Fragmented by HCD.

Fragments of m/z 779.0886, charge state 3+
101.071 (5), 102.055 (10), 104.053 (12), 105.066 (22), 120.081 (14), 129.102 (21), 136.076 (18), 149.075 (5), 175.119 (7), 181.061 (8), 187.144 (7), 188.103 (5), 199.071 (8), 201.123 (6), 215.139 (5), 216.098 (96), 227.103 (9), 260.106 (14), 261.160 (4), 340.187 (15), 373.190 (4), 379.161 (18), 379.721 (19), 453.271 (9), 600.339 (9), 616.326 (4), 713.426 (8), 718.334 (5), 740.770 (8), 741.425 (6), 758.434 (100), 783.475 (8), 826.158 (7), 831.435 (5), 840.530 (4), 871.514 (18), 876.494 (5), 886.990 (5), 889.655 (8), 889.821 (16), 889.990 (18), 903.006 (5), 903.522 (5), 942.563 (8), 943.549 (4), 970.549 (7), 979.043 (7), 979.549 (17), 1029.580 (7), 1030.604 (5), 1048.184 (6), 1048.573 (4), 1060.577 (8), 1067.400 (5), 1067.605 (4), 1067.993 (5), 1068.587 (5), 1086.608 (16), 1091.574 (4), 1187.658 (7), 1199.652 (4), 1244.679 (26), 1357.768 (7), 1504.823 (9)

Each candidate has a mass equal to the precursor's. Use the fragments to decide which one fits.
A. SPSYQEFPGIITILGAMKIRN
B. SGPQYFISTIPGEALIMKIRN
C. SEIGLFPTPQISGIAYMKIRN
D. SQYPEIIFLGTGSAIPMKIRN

D, which is SQYPEIIFLGTGSAIPMKIRN.

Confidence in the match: 0.99
Peak labels: {"101.071": "imm(Q)", "102.055": "imm(E)", "104.053": "imm(M)", "120.081": "imm(F)", "136.076": "imm(Y)", "188.103": "a2", "199.071": "b2-NH3", "216.098": "b2", "227.103": "internal-PE", "261.160": "internal-IF", "340.187": "internal-PEI", "379.161": "b3", "379.721": "y6++", "453.271": "internal-PEII", "600.339": "internal-PEIIF", "713.426": "internal-PEIIFL", "718.334": "b6", "758.434": "y6", "831.435": "b7", "871.514": "y7", "942.563": "y8", "970.549": "y18-NH3++", "979.043": "y18++", "1029.580": "y9", "1060.577": "y19++", "1068.587": "y10-H2O", "1086.608": "y10", "1091.574": "b9", "1187.658": "y11", "1244.679": "y12", "1357.768": "y13", "1504.823": "y14"}